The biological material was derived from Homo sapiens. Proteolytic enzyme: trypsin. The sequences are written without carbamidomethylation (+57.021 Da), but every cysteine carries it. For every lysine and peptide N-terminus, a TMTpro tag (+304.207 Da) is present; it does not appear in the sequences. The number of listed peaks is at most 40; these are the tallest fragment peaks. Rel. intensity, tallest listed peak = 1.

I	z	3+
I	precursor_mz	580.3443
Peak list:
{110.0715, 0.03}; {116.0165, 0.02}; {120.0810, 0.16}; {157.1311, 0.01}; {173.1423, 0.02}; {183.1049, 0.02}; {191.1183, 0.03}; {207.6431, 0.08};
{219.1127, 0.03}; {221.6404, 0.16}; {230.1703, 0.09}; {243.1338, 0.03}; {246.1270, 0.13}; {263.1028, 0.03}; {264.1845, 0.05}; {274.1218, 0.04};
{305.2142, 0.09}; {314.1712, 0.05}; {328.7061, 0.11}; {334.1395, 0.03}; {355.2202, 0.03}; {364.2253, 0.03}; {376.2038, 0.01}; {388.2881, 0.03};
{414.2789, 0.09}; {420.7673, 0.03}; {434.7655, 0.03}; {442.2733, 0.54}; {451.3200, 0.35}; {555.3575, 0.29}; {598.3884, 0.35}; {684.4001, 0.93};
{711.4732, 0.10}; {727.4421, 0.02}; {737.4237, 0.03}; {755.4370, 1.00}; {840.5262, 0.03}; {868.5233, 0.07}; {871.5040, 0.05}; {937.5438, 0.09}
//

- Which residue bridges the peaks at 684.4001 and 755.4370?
  A gap of 71.0369 fits alanine (A), residue mass 71.0371.

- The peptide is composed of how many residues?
  9 amino acid residues.

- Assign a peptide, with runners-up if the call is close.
  HLEALCLFK (almost certain, 99%)

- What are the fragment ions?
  {"755.4370": "b4", "684.4001": "b3", "442.2733": "b1", "598.3884": "y2", "451.3200": "y1", "555.3575": "b2", "221.6404": "b1++", "120.0810": "imm. F", "246.1270": "internal-LC-CO", "711.4732": "y3", "305.2142": "cleaved tag", "414.2789": "a1", "868.5233": "b5", "314.1712": "internal-LEA", "871.5040": "y4", "274.1218": "internal-LC", "434.7655": "b5++", "110.0715": "imm. H", "737.4237": "b4-H2O", "243.1338": "internal-LE", "840.5262": "a5", "727.4421": "a4"}